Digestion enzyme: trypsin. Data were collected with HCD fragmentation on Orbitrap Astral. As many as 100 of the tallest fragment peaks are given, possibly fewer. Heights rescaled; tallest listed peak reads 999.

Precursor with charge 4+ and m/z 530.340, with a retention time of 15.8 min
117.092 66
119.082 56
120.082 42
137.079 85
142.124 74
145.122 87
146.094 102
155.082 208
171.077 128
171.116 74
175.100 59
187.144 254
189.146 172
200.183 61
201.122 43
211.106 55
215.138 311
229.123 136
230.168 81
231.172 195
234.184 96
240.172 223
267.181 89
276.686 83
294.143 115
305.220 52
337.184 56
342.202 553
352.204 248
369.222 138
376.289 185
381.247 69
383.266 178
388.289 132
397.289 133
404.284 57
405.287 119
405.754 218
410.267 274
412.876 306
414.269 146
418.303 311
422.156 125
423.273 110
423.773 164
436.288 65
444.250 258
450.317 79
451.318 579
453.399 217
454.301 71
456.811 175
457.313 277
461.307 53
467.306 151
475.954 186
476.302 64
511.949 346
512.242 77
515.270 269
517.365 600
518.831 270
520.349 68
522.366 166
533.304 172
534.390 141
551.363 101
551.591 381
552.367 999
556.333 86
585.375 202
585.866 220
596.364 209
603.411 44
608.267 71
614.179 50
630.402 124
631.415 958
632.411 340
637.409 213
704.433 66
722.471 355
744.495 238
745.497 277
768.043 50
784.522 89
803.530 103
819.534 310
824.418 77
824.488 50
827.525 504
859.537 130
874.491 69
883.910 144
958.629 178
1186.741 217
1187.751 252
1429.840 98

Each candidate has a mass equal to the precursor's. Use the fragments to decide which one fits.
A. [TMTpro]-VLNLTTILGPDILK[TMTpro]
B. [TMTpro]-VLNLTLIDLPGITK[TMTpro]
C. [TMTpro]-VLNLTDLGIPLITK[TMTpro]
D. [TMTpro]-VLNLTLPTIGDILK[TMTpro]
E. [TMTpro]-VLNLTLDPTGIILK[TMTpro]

[TMTpro]-VLNLTLIDLPGITK[TMTpro] (B).

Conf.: confident, 99%
Peak labels:
  552.367 y2
  631.415 b3
  517.365 b2
  451.318 y1
  342.202 internal LID
  827.525 b5-H2O
  722.471 y4
  819.534 y5
  410.267 y5 2+
  1187.751 b8 M+1
  744.495 b4
  1186.741 b8
  637.409 y9 2+
  376.289 a1
  958.629 b6
  276.686 y2 2+
  381.247 internal LPGI
  404.284 b1
  603.411 a3